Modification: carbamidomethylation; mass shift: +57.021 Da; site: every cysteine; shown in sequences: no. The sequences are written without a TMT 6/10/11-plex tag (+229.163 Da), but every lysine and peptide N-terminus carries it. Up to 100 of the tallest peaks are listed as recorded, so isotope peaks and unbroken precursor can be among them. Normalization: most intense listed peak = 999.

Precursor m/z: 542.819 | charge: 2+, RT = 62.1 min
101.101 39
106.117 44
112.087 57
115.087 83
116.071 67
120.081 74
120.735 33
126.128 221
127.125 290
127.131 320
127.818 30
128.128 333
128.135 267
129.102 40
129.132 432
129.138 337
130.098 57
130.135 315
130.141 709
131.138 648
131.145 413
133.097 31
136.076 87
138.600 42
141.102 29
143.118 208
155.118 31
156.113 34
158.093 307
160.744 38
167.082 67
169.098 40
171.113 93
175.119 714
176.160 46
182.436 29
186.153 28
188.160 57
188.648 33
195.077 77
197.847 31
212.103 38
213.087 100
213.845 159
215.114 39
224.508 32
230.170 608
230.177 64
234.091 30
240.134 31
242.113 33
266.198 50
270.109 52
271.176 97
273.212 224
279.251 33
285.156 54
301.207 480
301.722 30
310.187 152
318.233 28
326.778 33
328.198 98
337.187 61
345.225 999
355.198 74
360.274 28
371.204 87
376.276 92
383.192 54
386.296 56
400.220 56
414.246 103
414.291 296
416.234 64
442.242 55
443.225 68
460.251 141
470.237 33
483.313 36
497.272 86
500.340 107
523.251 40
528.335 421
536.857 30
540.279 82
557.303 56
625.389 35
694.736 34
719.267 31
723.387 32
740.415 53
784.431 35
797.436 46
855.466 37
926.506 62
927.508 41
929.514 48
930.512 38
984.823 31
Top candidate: ALNPN[Deamidated]GLR
Est. probability: 0.99
Runners-up: none
Modifications: deamidation on N5 | Chemical formula: C44[13C]4H82N13[15N]O14 | Intensity explained: 76% | Bond coverage: 7 of 7 | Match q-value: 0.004 | Species: Drosophila melanogaster | Measured neutral mass: 1083.623 Da
Peaks accounted for: 112.087 imm. R-NH3; 126.128 reporter; 127.125 reporter; 127.131 reporter; 128.128 reporter; 128.135 reporter; 129.132 reporter; 129.138 reporter; 130.135 reporter; 130.141 reporter; 131.138 reporter; 131.145 reporter; 143.118 int(GL-CO); 158.093 y1-NH3; 171.113 int(GL); 175.119 y1; 212.103 int(NP); 213.087 int(PN[Deamidated]); 230.170 intact tag; 270.109 int(PN[Deamidated]G); 271.176 y2-NH3; 273.212 a1; 301.207 b1; 328.198 y3-NH3; 345.225 y3; 383.192 int(PN[Deamidated]GL); 386.296 a2; 414.291 b2; 442.242 y4-H2O; 443.225 y4-NH3; 460.251 y4; 500.340 a3; 528.335 b3; 540.279 y5-NH3; 557.303 y5; 625.389 b4; 723.387 b5-NH3; 740.415 b5; 784.431 y7; 797.436 b6

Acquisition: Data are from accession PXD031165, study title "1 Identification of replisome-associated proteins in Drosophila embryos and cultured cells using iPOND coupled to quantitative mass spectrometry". Taxonomy: Drosophila melanogaster. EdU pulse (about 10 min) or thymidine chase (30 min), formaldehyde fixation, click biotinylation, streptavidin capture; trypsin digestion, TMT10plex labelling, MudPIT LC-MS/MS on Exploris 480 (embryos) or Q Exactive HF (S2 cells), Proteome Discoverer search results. The sample: material: whole embryos; time: 3-5 h after egg laying (post-MZT); extract: iPOND streptavidin pull-down of EdU-labelled nascent chromatin; multiplexed conditions: EdU pulse and thymidine chase replicates. The sample was digested using trypsin. The data were collected using HCD fragmentation.